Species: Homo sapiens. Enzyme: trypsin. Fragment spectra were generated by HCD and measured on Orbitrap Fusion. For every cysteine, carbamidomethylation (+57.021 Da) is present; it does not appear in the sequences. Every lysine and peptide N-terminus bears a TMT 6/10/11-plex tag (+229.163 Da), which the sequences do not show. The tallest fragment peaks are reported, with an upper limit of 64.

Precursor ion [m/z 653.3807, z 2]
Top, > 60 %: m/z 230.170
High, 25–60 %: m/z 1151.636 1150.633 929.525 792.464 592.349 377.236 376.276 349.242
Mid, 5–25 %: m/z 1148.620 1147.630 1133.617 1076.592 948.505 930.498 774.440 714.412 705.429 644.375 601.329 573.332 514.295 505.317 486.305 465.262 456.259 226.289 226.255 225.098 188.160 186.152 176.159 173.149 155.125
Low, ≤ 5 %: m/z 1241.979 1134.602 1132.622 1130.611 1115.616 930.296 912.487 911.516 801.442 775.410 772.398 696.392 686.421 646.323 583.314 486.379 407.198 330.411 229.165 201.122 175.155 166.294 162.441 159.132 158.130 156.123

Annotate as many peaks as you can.
230.170 = whole tag, 792.464 = y(5), 377.236 = b(1), 592.349 = y(3), 349.242 = a(1), 929.525 = y(6), 376.276 = y(1), 514.295 = b(2), 705.429 = y(4), 601.329 = b(3), 930.498 = b(6), 714.412 = b(4), 505.317 = y(2), 486.305 = a(2), 225.098 = internal-HS, 644.375 = p-H2O^2+, 465.262 = y(6)^2+, 456.259 = y(6)-H2O^2+, 573.332 = a(3), 801.442 = b(5), 583.314 = b(3)-H2O, 912.487 = b(6)-H2O, 696.392 = b(4)-H2O, 686.421 = a(4), 911.516 = y(6)-H2O, 201.122 = internal-SL

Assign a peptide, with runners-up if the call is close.
FHSLSEK, 99%

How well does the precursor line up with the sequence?
The calculated m/z comes out at 653.3820, for an error of -2.0 ppm.

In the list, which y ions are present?
y1, y2, y3, y4, y5 and y6.